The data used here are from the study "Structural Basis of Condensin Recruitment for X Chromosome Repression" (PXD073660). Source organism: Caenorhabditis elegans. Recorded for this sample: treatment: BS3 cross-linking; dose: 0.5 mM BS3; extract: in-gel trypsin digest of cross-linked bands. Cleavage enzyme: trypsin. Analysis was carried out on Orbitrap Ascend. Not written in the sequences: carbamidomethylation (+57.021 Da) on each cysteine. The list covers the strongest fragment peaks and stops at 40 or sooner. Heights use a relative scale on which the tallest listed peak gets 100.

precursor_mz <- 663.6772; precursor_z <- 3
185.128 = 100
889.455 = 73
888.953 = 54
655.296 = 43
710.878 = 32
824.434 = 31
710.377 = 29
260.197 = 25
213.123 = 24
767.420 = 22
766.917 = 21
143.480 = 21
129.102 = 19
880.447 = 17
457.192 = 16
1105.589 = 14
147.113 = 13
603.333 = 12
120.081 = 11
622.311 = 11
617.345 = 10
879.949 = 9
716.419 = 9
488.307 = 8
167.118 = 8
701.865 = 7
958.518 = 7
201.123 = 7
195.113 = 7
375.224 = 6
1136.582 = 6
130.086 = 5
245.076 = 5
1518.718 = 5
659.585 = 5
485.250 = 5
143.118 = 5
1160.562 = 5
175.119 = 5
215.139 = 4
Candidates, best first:
1. (ac)-GIEDLGEKFNQLDLDLK, 0.80
2. something unlisted, 0.20
Observed mass: 1988.010 Da
Explained peaks: a2 185.128, y15(2+) M+1 889.455, y15(2+) 888.953, y12(2+) M+1 710.878, y14(2+) 824.434, y12(2+) 710.377, y2 260.197, b2 213.123, y13(2+) M+1 767.420, y13(2+) 766.917, y1-H2O 129.102, y15-NH3(2+) 880.447, b4 457.192, y9 1105.589, y1 147.113, y5 603.333, immonium F 120.081, y10(2+) 617.345, y15-H2O(2+) 879.949, y6 716.419, y4 488.307, y12-NH3(2+) 701.865, y8 958.518, b2-H2O 195.113, y3 375.224, y1-NH3 130.086, internal ED 245.076